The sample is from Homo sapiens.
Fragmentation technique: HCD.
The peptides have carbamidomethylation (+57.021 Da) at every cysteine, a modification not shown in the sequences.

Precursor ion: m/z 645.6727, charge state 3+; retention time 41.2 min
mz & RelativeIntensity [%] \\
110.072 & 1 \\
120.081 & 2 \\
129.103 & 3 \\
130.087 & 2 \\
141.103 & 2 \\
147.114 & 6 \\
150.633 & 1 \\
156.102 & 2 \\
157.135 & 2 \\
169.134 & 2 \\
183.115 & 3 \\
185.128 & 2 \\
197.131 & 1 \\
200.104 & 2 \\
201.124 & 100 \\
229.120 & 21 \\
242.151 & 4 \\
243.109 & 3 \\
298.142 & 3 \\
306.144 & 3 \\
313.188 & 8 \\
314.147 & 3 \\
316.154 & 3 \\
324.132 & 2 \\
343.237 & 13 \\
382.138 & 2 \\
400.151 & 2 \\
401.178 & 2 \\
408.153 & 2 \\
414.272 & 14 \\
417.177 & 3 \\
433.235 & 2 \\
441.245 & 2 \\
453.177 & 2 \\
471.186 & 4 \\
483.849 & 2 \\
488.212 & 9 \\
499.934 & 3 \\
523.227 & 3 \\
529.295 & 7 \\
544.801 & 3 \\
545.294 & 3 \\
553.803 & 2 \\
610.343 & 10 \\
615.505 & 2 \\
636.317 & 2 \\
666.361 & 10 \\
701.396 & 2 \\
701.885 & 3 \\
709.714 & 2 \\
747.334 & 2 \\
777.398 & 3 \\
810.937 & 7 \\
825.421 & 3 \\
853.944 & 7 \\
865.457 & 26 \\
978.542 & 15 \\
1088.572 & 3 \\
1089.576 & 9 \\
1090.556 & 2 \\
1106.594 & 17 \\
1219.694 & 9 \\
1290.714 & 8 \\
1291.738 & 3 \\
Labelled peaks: 147.11: y1 | 343.24: y3 | 414.27: y4 | 529.30: y5 | 666.36: y6 | 865.46: y8 | 433.24: y8++ | 978.54: y9 | 1106.59: y10 | 553.80: y10++ | 1219.69: y11 | 610.34: y11++ | 1290.71: y12 | 853.94: y16++ | 229.12: b2 | 316.15: b3 | 129.10: y1-H2O | 130.09: y1-NH3 | 777.40: y7-NH3 | 1088.57: y10-H2O | 1089.58: y10-NH3 | 544.80: y10-H2O++ | 545.29: y10-NH3++ | 298.14: b3-H2O | 201.12: a2 | 157.14: AI-CO internal | 169.13: PV-CO internal | 185.13: AI internal | 197.13: PV internal | 200.10: QA internal | 242.15: IQ internal | 243.11: NQ internal | 313.19: QAI internal | 314.15: NQA internal | 324.13: HDA internal | 401.18: SNQA internal | 417.18: SSNQ internal | 441.25: QAIQ internal | 110.07: imm(H)
Plausible peptides:
  DLSSNQAIQIAQHDAPVK (secure, 99%)
Mods: none; Monoisotopic mass: 1933.9858 Da; Precursor mass error: +5.4 ppm; Explained intensity: 82%; Source protein: mRNA export factor RAE1 (RAE1, P78406); Taxon: Homo sapiens; Precursor neutral mass: 1933.996 Da; Order not shown by the fragments: D1-L2, S4-Q6, A11-Q12, P16-V17